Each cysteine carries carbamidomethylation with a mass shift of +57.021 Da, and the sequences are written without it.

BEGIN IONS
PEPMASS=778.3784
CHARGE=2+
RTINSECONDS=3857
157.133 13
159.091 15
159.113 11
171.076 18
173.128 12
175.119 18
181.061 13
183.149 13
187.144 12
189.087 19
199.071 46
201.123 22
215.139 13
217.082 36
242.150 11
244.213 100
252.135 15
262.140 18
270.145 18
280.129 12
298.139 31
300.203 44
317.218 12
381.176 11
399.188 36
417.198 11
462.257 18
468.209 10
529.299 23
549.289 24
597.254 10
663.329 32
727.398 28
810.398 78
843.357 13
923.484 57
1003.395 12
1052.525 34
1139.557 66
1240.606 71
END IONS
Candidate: ESVTSEIFNSSIDK
Posterior probability: 99%
Error: +0.6 ppm
Bonds covered: 10 of 13
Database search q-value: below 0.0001
Protein's organism: Entamoeba histolytica
Labelled peaks: y7 = 810.398; y11 = 1240.606; y10 = 1139.557; y8 = 923.484; b2-H2O = 199.071; b4-H2O = 399.188; b2 = 217.082; y9 = 1052.525; y6 = 663.329; b3-H2O = 298.139; y5 = 549.289; VT internal = 201.123; a2 = 189.087; y2 = 262.140; y4 = 462.257; VT-CO internal = 173.128; b4 = 417.198

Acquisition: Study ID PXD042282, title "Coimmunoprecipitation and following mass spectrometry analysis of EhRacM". Sample from Entamoeba histolytica HM-1:IMSS. Conditions of this sample: strain: HM-1:IMSS; material: trophozoites; genotype: empty vector (pEhEx-HA mock); treatment: DSP crosslinking; medium: BIS medium; extract: anti-HA co-immunoprecipitation eluate. The enzyme used for digestion was trypsin. Run on Orbitrap Fusion Lumos.